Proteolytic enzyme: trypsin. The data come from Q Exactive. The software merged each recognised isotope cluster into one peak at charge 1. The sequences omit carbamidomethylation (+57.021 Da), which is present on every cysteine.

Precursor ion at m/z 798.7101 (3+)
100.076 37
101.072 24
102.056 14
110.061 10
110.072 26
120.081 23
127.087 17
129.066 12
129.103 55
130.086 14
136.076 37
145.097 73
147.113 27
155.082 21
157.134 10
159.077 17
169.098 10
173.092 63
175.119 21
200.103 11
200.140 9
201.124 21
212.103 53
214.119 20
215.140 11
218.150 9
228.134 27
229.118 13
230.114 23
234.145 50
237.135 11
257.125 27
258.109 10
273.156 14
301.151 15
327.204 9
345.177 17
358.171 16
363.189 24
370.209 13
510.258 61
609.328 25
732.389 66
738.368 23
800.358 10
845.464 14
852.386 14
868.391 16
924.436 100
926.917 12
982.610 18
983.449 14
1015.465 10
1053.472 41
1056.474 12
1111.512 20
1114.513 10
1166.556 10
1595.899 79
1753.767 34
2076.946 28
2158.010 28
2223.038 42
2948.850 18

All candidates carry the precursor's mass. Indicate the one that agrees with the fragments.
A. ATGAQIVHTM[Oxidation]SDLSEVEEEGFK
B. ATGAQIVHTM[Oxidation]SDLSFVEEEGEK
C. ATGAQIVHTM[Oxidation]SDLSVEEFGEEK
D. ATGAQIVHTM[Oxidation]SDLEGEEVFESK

D

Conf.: 99%
Peak identities:
147.11,y1+
234.15,y2+
363.19,y3+
510.26,y4+
609.33,y5+
738.37,y6+
924.44,y8+
1053.47,y9+
1166.56,y10+
1753.77,y15+
926.92,y16++
983.45,y17++
1111.51,y20++
173.09,b2+
230.11,b3+
301.15,b4+
129.10,y1-H2O+
130.09,y1-NH3+
345.18,y3-H2O+
868.39,y15-H2O++
2076.95,y18-NH3+
155.08,b2-H2O+
212.10,b3-H2O+
145.10,a2+
273.16,a4+
129.07,int. GA
159.08,int. TG
200.10,int. AQ
201.12,int. DL-CO
229.12,int. DL
237.14,int. VH
257.13,int. GAQ
358.17,int. TGAQ
370.21,int. GAQI
101.07,Imm-Q
102.06,Imm-E
110.07,Imm-H
120.08,Imm-F